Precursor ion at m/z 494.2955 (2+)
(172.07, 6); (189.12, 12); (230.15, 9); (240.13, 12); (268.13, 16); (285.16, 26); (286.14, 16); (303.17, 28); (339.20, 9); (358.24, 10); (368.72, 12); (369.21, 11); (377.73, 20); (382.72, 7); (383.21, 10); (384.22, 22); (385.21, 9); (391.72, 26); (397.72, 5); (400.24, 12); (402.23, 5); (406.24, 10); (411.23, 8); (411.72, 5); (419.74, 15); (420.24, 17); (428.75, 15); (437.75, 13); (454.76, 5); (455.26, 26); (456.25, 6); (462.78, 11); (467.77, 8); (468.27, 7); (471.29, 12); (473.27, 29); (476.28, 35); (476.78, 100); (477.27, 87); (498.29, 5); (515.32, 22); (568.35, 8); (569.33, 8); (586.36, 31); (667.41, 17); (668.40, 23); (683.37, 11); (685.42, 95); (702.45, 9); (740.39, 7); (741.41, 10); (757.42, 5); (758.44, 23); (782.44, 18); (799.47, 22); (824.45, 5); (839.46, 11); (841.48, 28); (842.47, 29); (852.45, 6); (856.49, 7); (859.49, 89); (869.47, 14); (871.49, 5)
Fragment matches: 189.12 y2, 303.17 y3, 402.23 y4, 515.32 y5, 758.44 y7, 859.49 y8, 230.15 b2, 358.24 b3, 473.27 b4, 586.36 b5, 685.42 b6, 799.47 b7, 400.24 b7^2+, 856.49 b8, 428.75 b8^2+, 285.16 y3-H2O, 286.14 y3-NH3, 384.22 y4-H2O, 385.21 y4-NH3, 498.29 y5-NH3, 741.41 y7-NH3, 841.48 y8-H2O, 842.47 y8-NH3, 455.26 b4-H2O, 456.25 b4-NH3, 568.35 b5-H2O, 569.33 b5-NH3, 667.41 b6-H2O, 668.40 b6-NH3, 782.44 b7-NH3, 391.72 b7-NH3^2+, 839.46 b8-NH3, 419.74 b8-H2O^2+, 420.24 b8-NH3^2+, 172.07 NG internal
First choice: KTKDIVNGL [99%]
Monoisotopic mass: 986.5760 Da; Precursor error: +0.4 ppm; Matched intensity: 61%; Bond coverage: 8 of 8; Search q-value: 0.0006; Protein: F-actin-capping protein subunit beta (CAPZB, P47756); Protein's organism: Homo sapiens; Neutral mass: 986.576 Da; Order taken from the database: none

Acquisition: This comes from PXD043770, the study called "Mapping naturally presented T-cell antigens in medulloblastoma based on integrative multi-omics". The sample material stems from Homo sapiens. The peptides were not produced by a protease digestion step. The fragmentation method was CID, and the measurements were made on Orbitrap Fusion Lumos.